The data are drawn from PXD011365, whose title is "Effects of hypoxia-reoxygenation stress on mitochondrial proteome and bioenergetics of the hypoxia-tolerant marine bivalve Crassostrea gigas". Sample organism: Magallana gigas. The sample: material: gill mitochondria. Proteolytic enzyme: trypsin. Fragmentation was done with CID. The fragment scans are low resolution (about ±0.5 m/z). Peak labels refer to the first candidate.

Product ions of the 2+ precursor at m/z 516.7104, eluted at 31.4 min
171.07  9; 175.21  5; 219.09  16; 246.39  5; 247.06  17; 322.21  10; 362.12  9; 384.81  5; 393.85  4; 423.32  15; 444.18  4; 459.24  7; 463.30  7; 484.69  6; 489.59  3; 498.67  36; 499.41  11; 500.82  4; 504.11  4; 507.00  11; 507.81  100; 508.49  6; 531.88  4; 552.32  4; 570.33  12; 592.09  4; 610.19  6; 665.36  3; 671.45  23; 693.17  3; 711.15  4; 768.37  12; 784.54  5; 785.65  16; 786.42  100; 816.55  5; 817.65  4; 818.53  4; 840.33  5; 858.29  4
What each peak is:
175.21 y1 +R
322.21 y2 +F
423.32 y3 +T
570.33 y4 +M[+15.9949]
671.45 y5 +T
786.42 y6 +D
393.85 y6²⁺
459.24 y7²⁺ +M
247.06 b2 +DM
362.12 b3 +D
463.30 b4 +T
610.19 b5 +M[+15.9949]
711.15 b6 +T
858.29 b7 +F
552.32 y4-H2O
768.37 y6-H2O
840.33 b7-H2O
219.09 a2
507.81 prec-H2O²⁺
Peptide candidates:
- DMDTM[+15.9949]TFR (prob. 99%)
Precursor error: +1.0 ppm
Explained intensity: 70%
Bonds covered: 7 of 7
Precursor neutral mass: 1031.406 Da